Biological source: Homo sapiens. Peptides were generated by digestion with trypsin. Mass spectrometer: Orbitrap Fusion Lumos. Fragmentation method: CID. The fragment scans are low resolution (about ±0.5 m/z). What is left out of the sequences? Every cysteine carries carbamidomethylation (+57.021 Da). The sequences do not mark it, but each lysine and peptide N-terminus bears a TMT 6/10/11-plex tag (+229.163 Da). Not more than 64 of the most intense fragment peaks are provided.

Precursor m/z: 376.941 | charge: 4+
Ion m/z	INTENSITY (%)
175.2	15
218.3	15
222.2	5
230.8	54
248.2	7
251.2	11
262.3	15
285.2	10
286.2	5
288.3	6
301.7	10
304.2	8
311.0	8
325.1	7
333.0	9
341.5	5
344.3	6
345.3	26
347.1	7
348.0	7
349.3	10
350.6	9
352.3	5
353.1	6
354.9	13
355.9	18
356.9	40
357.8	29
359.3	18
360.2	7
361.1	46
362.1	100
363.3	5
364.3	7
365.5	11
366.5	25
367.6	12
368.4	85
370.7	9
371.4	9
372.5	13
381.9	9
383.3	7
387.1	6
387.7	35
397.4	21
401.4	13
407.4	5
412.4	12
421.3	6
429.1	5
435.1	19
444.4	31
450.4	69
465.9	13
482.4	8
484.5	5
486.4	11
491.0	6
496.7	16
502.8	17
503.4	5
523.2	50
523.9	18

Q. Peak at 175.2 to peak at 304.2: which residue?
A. The distance between the peaks is 129.0, which fits the residue mass of glutamate (E), 129.0.

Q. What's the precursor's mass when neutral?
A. Applying (m/z − 1.00728) × 4 yields 1503.735 Da.

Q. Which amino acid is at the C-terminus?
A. It is arginine (R).

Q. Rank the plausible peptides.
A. DRYEHDRER
Est. probability: 99%

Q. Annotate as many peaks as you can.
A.
175.2	y1
304.2	y2
230.8	y3^2+
288.3	y4^2+
356.9	y5^2+
421.3	y6^2+
502.8	y7^2+
387.7	y8^3+
345.3	b1
251.2	b2^2+
397.4	b4^2+
465.9	b5^2+
523.2	b6^2+
444.4	b8^3+

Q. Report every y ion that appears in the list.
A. y1, y2, y3, y4, y5, y6, y7 and y8.